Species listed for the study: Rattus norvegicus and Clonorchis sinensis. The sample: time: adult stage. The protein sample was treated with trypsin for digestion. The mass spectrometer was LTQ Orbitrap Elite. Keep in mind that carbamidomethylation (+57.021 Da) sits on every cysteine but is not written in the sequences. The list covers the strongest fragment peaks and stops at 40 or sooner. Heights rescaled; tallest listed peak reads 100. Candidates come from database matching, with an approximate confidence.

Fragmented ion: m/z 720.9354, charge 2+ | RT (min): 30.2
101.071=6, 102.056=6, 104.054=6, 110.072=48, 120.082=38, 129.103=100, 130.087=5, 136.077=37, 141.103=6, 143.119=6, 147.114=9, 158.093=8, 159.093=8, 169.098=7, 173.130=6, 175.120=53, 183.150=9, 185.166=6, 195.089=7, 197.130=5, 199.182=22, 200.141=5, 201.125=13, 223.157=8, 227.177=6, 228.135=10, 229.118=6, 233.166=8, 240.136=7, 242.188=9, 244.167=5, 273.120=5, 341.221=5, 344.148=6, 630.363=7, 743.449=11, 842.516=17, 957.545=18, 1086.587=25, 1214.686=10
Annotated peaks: imm E at 102.06 | y1-17 at 158.09 | y1 at 175.12 | a2 at 199.18 | b2 at 227.18 | y2-17 at 273.12 | internal LNL at 341.22 | internal EDV at 344.15 | y5 at 630.36 | y6 at 743.45 | y7 at 842.52 | y8 at 957.55 | y9 at 1086.59 | y10 at 1214.69
Rank 1: ILKEDVLNLLDR
Estimated confidence: high, 99%
Other possibilities: nothing close
Molecular formula: C64H113N17O20; Theoretical neutral mass: 1439.8348 Da; Precursor error: +14.9 ppm; Bond coverage: 7 of 11